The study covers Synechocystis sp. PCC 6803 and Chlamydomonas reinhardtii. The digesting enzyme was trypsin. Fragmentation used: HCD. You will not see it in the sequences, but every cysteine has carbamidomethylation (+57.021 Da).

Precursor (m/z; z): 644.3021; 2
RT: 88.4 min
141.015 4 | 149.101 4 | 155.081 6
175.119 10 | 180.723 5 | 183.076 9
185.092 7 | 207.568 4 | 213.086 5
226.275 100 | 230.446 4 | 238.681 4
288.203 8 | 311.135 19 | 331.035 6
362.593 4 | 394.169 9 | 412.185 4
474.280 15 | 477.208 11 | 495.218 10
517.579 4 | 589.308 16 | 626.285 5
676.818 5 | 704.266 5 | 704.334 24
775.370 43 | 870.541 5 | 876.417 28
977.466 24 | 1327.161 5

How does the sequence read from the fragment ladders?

The 2+ precursor ion, m/z 644.3021, has neutral mass 1286.590 Da.

Here is the y series, read from the C-terminus and starting from water plus a proton (19.018):
y1 175.119: +156.101 = R
y2 288.203: +113.084 = L/I
y3 474.280: +186.077 = W
y4 589.308: +115.028 = D
y5 704.334: +115.026 = D
y6 775.370: +71.036 = A
y7 876.417: +101.047 = T
y8 977.466: +101.049 = T
MH+ exceeds the last y ion by 310.13, corresponding to a gap, perhaps F + Y

The b series goes from the N-terminus, and its starting value is a proton (1.007):
b ion 183.076: +182.069 = an unassigned stretch
b ion 311.135: +128.059 = Q
b ion 412.185: +101.050 = T

These singly charged ions give only part of the sequence: [gap 182.069]QTTADDWLR. Mass does not tell L from I, so L stands for either.

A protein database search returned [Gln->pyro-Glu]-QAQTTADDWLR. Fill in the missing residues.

The gap of 182.069 is [Gln->pyro-Glu]-QA, calculated 182.069.
Calculated mass 1286.589 Da; observed 1286.590 Da.

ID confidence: almost certain, 99%
Peaks accounted for: 155.081 a2 | 175.119 y1 | 183.076 b2 | 288.203 y2 | 311.135 b3 | 394.169 b4-H2O | 412.185 b4 | 474.280 y3 | 495.218 b5-H2O | 589.308 y4 | 704.334 y5 | 775.370 y6 | 876.417 y7 | 977.466 y8